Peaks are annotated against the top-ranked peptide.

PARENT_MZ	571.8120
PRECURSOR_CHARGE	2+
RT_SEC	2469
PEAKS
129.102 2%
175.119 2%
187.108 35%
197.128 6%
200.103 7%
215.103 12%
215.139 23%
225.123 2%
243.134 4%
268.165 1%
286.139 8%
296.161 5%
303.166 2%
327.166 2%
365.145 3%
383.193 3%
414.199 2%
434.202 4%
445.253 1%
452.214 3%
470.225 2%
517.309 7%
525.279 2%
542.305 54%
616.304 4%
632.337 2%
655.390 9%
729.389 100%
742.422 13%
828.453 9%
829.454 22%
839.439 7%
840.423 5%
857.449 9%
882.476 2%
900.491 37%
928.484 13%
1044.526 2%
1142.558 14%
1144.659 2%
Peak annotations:
542.305  y(5)
900.491  y(9)
215.139  a(2)
829.454  y(8)
742.422  y(7)
655.390  y(6)
200.103  internal-AQ
296.161  b(3)-H2O
243.134  b(2)
383.193  b(4)-H2O
175.119  y(1)
470.225  b(5)-H2O
525.279  y(5)-NH3
882.476  y(9)-H2O
225.123  b(2)-H2O
445.253  y(4)
Possible peptides:
1. EIASSLPAAQR, high, 99%
Calculated mass: 1141.6091 Da | Share of listed intensity explained: 43% | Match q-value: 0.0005 | Species: Homo sapiens | Measured neutral mass: 1141.609 Da | Residues whose order the peaks leave open: E1-I2, A8-Q10
Further peaks fit a co-eluting peptide: DVAQPDQTRI, 2+, precursor 571.79. Ions: b(2) 215.103, b(3) 286.139, b(4) 414.199, y(4) 517.309, y(5) 632.337, y(6) 729.389, y(7) 857.449, y(8) 928.484

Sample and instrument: Sampled organism(s): Homo sapiens. The sample: material: primary tumor tissue (colon); clinical group: colorectal adenocarcinoma; extract: HLA class I peptides (W6/32 immunoprecipitation). No enzymatic digestion preceded the measurement of these peptides. What were the spectra measured on? Orbitrap Ascend.